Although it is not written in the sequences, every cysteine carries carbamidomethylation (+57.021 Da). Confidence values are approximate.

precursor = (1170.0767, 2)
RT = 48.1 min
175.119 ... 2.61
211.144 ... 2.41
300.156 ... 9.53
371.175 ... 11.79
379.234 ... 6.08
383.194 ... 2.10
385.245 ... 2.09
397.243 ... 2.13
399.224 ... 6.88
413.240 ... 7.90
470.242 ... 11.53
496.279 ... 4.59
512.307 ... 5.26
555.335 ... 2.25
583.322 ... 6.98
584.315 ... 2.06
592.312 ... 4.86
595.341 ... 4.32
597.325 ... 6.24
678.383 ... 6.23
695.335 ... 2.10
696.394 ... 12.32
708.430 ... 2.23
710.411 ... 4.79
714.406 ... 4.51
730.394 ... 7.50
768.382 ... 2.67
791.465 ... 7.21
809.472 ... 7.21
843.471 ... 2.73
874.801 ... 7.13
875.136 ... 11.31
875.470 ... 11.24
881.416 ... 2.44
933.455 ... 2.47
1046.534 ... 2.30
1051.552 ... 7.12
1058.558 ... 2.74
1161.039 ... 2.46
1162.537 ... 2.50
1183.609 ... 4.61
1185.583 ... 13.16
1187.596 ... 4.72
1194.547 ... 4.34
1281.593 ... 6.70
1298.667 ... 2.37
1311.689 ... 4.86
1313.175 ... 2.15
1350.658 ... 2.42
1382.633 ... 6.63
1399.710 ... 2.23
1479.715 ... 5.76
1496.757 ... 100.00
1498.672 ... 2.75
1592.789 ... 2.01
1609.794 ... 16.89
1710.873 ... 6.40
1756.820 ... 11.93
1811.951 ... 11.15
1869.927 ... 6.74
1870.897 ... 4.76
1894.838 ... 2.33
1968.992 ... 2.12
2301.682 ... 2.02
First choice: PLCVLFLNTSGQQWYEVER
Match confidence: high
Calculated monoisotopic mass: 2338.1416 Da | Precursor mass error: -1.2 ppm | Matched intensity: 24% | Protein match: Copine-3 (CPNE3, O75131) | Position in protein: 29-47 | Organism: Homo sapiens | Measured neutral mass: 2338.139 Da
What each peak is:
175.12	y1
211.14	b2
371.18	b3
470.24	b4
555.34	a5
583.32	b5
695.34	y5
730.39	b6
843.47	b7
881.42	y6
1058.56	b9
1185.58	b11-NH3
1194.55	y9
1281.59	y10
1382.63	y11
1756.82	y14
1869.93	y15
1968.99	y16

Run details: Species of origin: Homo sapiens. Conditions of this sample: run type: fraction series; strain: MHCC97H; material: cells; health: hepatocellular carcinoma; method: Q Exactive, data-dependent LC-MS/MS; fraction: fraction 14. The method of fragmentation was HCD.